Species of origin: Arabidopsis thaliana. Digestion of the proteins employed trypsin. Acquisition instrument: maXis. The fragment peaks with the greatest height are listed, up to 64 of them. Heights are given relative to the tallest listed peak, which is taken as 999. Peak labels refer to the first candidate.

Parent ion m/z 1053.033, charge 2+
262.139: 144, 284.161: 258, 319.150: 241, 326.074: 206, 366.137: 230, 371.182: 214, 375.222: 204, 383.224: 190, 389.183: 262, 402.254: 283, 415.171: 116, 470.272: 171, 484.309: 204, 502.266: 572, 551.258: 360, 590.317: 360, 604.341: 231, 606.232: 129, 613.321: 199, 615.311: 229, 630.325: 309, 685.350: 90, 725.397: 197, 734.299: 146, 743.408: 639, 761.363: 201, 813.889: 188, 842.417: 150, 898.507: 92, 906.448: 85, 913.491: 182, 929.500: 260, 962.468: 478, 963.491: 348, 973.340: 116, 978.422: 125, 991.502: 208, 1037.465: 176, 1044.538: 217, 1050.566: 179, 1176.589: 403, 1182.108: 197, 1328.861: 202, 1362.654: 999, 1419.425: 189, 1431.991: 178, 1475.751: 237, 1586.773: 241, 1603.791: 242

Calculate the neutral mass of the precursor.
A neutral mass of 2104.051 Da follows from (m/z − 1.00728) × 2.

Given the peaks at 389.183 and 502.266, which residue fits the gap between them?
Taking the difference yields 113.083, in agreement with leucine or isoleucine (L/I), residue mass 113.084.

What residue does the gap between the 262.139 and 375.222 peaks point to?
The two peaks differ by 113.083; this matches leucine or isoleucine (L/I), residue mass 113.084.

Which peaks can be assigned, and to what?
y2 = 262.139, b4-H2O = 371.182, y3 = 375.222, b4 = 389.183, b5 = 502.266, y5 = 590.317, b6 = 630.325, b7-H2O = 725.397, b7 = 743.408, b8 = 929.500, y9 = 962.468, b9 = 1044.538, y11 = 1176.589, y12 = 1362.654, y13 = 1475.751, y14-NH3 = 1586.773, y14 = 1603.791

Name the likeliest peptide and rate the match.
1. SLGMIQLWDVDSGLSQLDK (very high, 99%)